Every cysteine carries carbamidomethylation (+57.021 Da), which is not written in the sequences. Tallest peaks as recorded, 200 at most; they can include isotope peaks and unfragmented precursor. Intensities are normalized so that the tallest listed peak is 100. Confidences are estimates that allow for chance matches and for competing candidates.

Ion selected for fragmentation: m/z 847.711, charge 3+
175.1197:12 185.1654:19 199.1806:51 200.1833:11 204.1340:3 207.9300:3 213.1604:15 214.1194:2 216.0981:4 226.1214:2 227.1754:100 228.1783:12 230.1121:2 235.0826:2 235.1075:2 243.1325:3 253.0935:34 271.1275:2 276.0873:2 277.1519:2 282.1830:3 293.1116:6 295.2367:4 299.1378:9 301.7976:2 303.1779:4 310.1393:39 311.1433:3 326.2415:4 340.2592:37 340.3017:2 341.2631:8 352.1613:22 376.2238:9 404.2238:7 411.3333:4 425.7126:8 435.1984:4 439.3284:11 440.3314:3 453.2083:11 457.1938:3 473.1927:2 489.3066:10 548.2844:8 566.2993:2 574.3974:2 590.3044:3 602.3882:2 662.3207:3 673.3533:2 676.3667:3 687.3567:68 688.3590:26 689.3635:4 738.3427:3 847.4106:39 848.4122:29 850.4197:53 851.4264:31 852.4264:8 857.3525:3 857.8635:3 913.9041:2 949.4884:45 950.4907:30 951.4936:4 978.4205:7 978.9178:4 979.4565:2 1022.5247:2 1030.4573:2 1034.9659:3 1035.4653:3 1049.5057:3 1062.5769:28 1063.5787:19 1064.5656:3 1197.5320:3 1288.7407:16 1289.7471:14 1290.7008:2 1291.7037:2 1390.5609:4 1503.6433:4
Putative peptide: DHVTLGDYEIHDGM(ox)NLELYYQ
How sure: confident
Calculated mass: 2540.1166 Da
Share of listed intensity explained: 16%
Backbone bonds with an ion: 11 of 20
Measured neutral mass: 2540.111 Da
What each peak is: 310.1393: y2; 253.0935: b2; 352.1613: b3; 453.2083: b4; 548.2844: b5-H2O; 978.4205: b17^2; 293.1116: y2-NH3; 978.9178: b17^2 13C; 435.1984: b4-H2O; 857.3525: b15^2; 1034.9659: b18^2; 311.1433: y2 13C; 738.3427: b7; 1035.4653: b18^2 13C; 566.2993: b5; 235.0826: b2-H2O; 1030.4573: b9; 913.9041: b16^2

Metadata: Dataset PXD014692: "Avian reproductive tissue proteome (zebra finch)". Sampled organism(s): Taeniopygia guttata. Sample conditions: run type: fraction series; extract: RIPA buffer protein extract, SDS-PAGE in-gel tryptic digest. Digested with trypsin. Fragmentation: HCD; instrument: Q Exactive.